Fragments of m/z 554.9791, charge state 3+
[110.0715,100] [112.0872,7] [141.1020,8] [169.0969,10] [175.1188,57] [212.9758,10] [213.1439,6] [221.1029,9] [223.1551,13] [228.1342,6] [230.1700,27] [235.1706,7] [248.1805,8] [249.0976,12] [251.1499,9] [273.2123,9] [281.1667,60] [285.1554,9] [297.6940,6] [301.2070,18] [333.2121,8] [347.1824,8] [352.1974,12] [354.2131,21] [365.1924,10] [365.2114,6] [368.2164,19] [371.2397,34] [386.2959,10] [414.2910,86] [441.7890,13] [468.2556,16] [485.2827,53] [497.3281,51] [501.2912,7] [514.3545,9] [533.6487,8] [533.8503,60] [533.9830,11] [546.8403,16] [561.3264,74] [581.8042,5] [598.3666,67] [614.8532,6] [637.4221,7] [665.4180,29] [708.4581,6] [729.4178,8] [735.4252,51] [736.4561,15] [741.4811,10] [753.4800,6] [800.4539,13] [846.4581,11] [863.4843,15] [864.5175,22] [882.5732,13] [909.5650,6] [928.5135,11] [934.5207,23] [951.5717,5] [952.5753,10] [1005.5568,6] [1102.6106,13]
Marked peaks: {"110.0715": "imm(H)", "112.0872": "imm(R-NH3)", "141.1020": "int PA-CO", "169.0969": "int PA", "175.1188": "y(1)", "223.1551": "int HL-CO", "228.1342": "int LN", "230.1700": "whole tag", "251.1499": "int HL", "273.2123": "a(1)", "301.2070": "b(1)", "354.2131": "y(3)-NH3", "365.1924": "int HLN", "368.2164": "y(6)++", "371.2397": "y(3)", "386.2959": "a(2)", "414.2910": "b(2)", "468.2556": "y(4)-NH3", "485.2827": "y(4)", "497.3281": "b(3)-CH4SO", "533.6487": "precursor-CH4SO+++", "533.9830": "precursor-CH4SO+++ isotope", "561.3264": "b(3)", "598.3666": "y(5)", "665.4180": "b(5)-CH4SO", "729.4178": "b(5)", "735.4252": "y(6)", "736.4561": "b(6)-CH4SO", "800.4539": "b(6)", "846.4581": "y(7)-NH3", "863.4843": "y(7)", "864.5175": "b(7)-CH4SO", "928.5135": "b(7)", "934.5207": "y(8)", "1005.5568": "y(9)", "1102.6106": "y(10)"}
Candidates:
* (tmt)-ALM(ox)PAAQHLNPVR - 99%
Elemental formula: C70[13C]4H124N21[15N]O19S
Error: -5.0 ppm
Matched intensity: 73%
Backbone bonds with an ion: 11 of 12
From protein: 2-hydroxyacyl-CoA lyase 2 (ILVBL, F6QMZ5)

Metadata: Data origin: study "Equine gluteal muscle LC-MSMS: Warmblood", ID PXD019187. The sample derives from Equus caballus. The study asks which molecular changes drive myofibrillar myopathy (MFM) in Warmblood horses. Gluteus medius biopsies from 5 MFM and 4 control Warmblood horses were profiled by TMT10 quantitative proteomics alongside a separate mRNA-seq dataset. Conditions of this sample: strain: Warmblood; material: gluteus medius muscle; mixed groups: myofibrillar myopathy and control horses in one TMT10 set; extract: RIPA buffer protein extract, tryptic peptides. For digestion, trypsin was used. What were the spectra measured on? Q Exactive HF.